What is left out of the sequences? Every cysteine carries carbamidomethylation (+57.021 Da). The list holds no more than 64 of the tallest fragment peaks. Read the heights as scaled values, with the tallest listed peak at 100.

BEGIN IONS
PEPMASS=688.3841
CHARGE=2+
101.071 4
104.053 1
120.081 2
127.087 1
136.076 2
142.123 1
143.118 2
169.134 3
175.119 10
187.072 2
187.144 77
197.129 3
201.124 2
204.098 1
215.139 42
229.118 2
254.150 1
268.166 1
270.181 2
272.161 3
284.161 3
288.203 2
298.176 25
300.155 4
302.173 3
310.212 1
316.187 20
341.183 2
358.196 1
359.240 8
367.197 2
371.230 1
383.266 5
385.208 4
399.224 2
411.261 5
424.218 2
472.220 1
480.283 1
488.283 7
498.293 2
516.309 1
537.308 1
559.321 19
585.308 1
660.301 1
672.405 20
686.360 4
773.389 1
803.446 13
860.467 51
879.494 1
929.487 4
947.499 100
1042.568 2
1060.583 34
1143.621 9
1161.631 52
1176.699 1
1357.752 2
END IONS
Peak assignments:
mz,ion
175.119,y1 +R
288.203,y2 +I
359.240,y3 +A
488.283,y4 +E
559.321,y5 +A
672.405,y6 +L
803.446,y7 +M
860.467,y8 +G
947.499,y9 +S
1060.583,y10 +L
1161.631,y11 +T
215.139,b2 +TL
316.187,b3 +T
516.309,b5 +LS
929.487,y9-H2O
1042.568,y10-H2O
1143.621,y11-H2O
197.129,b2-H2O
298.176,b3-H2O
411.261,b4-H2O
498.293,b5-H2O
686.360,b7-H2O
187.144,a2
201.124,internal LS
284.161,internal TLS-H2O
302.173,internal TLS
385.208,internal LAEA
104.053,imm. M
Proposed peptide: TLTLSGMLAEAIR [99%]
Formula: C59H106N16O19S; Precursor mass error: -0.3 ppm; Share of listed intensity explained: 90%; From protein: Ribose-phosphate pyrophosphokinase (prs, A0A0P8J226); Position in protein: 289-301; Species: Enterobacter cloacae; Residues whose order the peaks leave open: T1-L2

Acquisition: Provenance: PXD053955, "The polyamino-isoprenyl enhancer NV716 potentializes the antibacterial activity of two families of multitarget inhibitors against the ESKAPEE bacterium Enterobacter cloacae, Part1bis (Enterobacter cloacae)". This one is from Enterobacter cloacae. Cells treated overnight with probe plus NV716 were bead-lysed, clicked to desthiobiotin-PEG3-azide and enriched on streptavidin. Proteins ran briefly into a NuPAGE gel and were trypsin digested. LC-MS/MS ran on a Q Exactive Plus with HCD, label-free quantification. The sample: strain: ATCC 23355; material: cell lysate; extract: streptavidin enrichment of click-labelled proteins. The peptides result from digestion with trypsin. The experiment used Q Exactive Plus as its mass spectrometer. Where isotope peaks gave a fragment's charge, it was converted to its singly charged m/z.